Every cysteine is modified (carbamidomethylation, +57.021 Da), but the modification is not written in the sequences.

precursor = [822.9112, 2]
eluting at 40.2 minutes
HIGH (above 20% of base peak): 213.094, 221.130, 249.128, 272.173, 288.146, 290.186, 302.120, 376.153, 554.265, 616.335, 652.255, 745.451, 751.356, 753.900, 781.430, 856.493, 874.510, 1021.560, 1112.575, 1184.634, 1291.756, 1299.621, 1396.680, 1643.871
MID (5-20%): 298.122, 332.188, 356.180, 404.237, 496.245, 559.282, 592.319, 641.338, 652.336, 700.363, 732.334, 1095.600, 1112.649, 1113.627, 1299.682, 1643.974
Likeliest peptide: TFPDYFEVLEGVTK
Match probability: 99%
Chemical formula: C78H113N15O24; From protein: 3-phosphoshikimate 1-carboxyvinyltransferase (COLO4_12529, A0A1R3K0M4); Residues: 508-521; Organism: Corchorus olitorius; Stretches of unproven order: T1-F2, V8-L9, G11-K14
Assignments: a2 221.130, b2 249.128, int. PDY 376.153, y4 404.237, y11-18^2 641.338, int. PDYFE 652.255, y7 745.451, y8-18 856.493, y8 874.510, y9 1021.560, b9 1112.575, y10 1184.634, y11 1299.621, y12 1396.680

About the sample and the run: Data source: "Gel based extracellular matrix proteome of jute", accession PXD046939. Species of origin: Corchorus olitorius. The study builds a reference extracellular matrix (cell wall) proteome of jute seedlings, the stem-rot-susceptible cultivar O-4. The ECM fraction was purified by mechanical disruption and CaCl2 extraction, checked for purity against crude extract and supernatants on 1-D gels, and gel bands of the enriched fraction were identified by LC-MS/MS in three biological replicates. Experimental condition: strain: O-4; material: seedling. Protease used: trypsin. Acquisition instrument: TripleTOF 6600.